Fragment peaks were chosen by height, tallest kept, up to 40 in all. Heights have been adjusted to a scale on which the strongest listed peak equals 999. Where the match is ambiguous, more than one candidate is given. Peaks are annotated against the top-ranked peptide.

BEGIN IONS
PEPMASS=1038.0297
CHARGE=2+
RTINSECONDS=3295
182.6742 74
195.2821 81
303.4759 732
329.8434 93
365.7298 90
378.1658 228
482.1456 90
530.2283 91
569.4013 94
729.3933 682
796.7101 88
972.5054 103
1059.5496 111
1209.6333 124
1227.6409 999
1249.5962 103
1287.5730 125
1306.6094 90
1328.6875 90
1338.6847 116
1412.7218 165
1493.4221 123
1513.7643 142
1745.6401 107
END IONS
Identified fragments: 729.3933 -> y6 | 972.5054 -> y9 +SGV | 1059.5496 -> y10 +S | 1227.6409 -> y12 +PA | 1412.7218 -> y14 +GQ | 1513.7643 -> y15 +T | 378.1658 -> b3 +VYD | 1209.6333 -> y12-H2O | 1338.6847 -> y13-NH3
Leading candidate: VYDIATGQPASSGVPEGWLK (0.90)
Elemental formula: C94H143N23O30; Monoisotopic mass: 2074.0371 Da; Precursor mass error: +3.7 ppm; Cleavages seen: 7 of 19; Observed mass: 2074.045 Da; Residues whose order the peaks leave open: V1-D3, I4-A5, G7-Q8, P9-A10, S12-V14, P15-K20

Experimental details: Species sampled: Drosophila melanogaster. The sample: material: cultured cells; medium: Schneider's Drosophila medium; time: 48 h. Peptides were generated by digestion with trypsin. MS/MS on Q Exactive HF, fragmentation by HCD.